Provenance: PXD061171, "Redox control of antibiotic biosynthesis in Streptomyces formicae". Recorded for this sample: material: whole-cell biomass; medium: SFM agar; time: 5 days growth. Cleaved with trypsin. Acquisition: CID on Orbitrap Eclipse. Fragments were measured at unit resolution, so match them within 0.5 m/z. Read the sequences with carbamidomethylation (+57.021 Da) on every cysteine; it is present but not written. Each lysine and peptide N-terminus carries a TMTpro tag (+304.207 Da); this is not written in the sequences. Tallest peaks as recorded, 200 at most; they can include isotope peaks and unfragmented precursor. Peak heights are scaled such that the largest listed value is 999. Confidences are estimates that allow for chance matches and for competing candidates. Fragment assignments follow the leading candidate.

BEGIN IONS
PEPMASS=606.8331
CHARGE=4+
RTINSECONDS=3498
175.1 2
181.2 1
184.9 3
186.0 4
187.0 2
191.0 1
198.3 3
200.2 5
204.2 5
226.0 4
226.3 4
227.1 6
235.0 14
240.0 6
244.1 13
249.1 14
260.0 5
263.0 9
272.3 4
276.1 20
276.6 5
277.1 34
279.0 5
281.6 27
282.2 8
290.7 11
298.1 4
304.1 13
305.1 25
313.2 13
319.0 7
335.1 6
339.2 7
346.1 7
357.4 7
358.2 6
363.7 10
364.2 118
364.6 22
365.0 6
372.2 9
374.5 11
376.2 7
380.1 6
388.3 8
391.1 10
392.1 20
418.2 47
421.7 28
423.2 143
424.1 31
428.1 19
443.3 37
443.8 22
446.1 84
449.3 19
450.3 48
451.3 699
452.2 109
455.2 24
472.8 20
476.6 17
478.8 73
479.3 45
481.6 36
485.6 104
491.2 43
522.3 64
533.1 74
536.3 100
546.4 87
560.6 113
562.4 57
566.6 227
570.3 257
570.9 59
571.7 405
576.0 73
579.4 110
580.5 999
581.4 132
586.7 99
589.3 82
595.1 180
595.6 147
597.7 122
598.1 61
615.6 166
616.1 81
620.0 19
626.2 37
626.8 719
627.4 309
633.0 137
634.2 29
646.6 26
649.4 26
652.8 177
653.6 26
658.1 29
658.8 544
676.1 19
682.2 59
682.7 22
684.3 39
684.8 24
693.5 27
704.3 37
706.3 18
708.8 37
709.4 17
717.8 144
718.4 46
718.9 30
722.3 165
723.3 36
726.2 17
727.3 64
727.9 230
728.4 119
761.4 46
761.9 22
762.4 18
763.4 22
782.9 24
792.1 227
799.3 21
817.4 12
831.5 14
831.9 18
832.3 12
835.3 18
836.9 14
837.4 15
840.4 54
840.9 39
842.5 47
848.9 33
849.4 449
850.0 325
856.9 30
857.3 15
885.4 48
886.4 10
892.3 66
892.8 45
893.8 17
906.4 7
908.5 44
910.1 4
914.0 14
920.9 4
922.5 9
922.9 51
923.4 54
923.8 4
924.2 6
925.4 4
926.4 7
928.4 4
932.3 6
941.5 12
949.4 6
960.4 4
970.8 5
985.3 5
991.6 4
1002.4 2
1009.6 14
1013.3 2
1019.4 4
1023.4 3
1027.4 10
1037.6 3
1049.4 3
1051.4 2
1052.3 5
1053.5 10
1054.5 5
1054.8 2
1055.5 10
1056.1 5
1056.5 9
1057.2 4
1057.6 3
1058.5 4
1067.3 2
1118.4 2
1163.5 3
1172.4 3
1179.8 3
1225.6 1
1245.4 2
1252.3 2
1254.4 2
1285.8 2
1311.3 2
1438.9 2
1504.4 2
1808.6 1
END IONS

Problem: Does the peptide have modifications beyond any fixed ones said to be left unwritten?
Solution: No, none to report.

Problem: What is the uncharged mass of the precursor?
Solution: Applying (m/z − 1.00728) × 4 yields 2423.303 Da.

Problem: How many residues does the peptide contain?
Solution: It contains 13 residues.

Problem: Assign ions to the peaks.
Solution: y1 +K = 451.3; y2 +E = 580.5; y3^2 +F = 364.2; y4 +D = 842.5; y7^2 +DSQ = 586.7; y10^2 +SAI = 722.3; b5^2 = 570.3; b6^2 +I = 626.8; b8^2 +DS = 727.9; b9^2 +Q = 792.1; b10^2 +D = 849.4; y2-H2O = 562.4; y1 isotope = 452.2; y2 isotope = 581.4

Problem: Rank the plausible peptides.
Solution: DKESAIDSQDFEK 99%

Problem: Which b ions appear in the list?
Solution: b5, b6, b8, b9 and b10.

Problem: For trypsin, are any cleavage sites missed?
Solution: 1 left uncut: after K2.